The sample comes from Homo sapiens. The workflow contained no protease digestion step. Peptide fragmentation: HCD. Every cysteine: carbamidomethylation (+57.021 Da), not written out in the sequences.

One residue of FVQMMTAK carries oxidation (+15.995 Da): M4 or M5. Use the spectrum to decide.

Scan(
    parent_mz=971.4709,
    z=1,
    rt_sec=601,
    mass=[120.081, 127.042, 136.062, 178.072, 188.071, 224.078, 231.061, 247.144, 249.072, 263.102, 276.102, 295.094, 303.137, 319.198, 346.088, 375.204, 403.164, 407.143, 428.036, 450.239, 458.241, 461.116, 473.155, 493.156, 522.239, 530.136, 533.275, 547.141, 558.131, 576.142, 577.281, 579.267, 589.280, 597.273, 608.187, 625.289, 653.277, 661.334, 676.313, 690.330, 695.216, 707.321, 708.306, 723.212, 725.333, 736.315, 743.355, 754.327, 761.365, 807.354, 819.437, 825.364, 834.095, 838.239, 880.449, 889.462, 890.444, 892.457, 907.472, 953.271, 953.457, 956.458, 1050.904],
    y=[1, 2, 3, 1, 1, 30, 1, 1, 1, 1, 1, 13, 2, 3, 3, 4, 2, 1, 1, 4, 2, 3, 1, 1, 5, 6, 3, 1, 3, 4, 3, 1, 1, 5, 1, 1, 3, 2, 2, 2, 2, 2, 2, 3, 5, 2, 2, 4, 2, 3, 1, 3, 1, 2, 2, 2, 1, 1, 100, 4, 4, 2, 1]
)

The ions y4 at 450.239 and b4 at 522.239 fit M4 and not M5. M4 is the site: FVQM(ox)MTAK.

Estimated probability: 98%
Peaks accounted for: {"y3": 319.198, "y4": 450.239, "y5": 597.273, "y6": 725.333, "b2": 247.144, "b3": 375.204, "b4": 522.239, "b5": 653.277, "b6": 754.327, "b7": 825.364, "y5-CH4SO": 533.275, "y5-H2O": 579.267, "y6-CH4SO": 661.334, "y6-H2O": 707.321, "y6-NH3": 708.306, "b4-CH4SO": 458.241, "b5-CH4SO": 589.280, "b6-CH4SO": 690.330, "b6-H2O": 736.315, "b7-CH4SO": 761.365, "b7-H2O": 807.354, "a5": 625.289, "p-CH4SO": 907.472, "p-H2O": 953.457, "imm F": 120.081}